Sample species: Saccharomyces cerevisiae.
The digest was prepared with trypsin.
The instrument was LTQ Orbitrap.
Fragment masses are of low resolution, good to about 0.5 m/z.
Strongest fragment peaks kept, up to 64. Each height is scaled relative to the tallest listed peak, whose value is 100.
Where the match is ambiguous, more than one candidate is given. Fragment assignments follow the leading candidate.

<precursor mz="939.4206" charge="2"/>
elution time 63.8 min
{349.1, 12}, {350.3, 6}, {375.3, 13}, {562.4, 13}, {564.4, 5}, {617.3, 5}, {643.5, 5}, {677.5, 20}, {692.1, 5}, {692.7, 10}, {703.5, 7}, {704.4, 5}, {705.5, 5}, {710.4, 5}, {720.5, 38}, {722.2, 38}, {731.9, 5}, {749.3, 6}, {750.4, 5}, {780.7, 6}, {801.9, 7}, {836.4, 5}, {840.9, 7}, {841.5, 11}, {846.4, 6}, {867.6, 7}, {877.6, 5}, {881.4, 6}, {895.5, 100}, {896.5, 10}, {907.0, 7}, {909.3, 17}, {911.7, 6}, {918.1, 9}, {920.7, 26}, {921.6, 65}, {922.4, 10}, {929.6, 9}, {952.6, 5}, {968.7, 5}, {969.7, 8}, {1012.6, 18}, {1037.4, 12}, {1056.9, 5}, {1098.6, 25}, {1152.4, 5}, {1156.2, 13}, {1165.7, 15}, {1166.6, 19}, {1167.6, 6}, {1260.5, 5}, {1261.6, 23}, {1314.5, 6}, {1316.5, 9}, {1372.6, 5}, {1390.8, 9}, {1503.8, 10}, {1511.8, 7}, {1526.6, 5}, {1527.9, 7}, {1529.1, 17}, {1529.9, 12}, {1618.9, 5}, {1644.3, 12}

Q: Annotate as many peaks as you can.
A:
841.5	y7
969.7	y8 +Q
1098.6	y9 +E
1261.6	y10 +Y
1390.8	y11 +E
1503.8	y12 +I
1618.9	y13 +D
375.3	b3 +VC[+57.0215]D
617.3	b5 +IE
909.3	b7 +YE
1037.4	b8 +Q
710.4	y6-H2O
952.6	y8-NH3
1372.6	y11-H2O

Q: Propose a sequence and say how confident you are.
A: VC[+57.0215]DIEYEQLC[+57.0215]NVDSK[+6.0201] [99%]

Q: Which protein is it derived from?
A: L-asparaginase 1 (ASP1, P38986), residues 97 to 111.

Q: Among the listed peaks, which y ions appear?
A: y7, y8, y9, y10, y11, y12 and y13.

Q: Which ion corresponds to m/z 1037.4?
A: Identity of m/z 1037.4: b8 - the first 8 residues (VCDIEYEQ), charge 1+.

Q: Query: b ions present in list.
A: b3, b5, b7 and b8.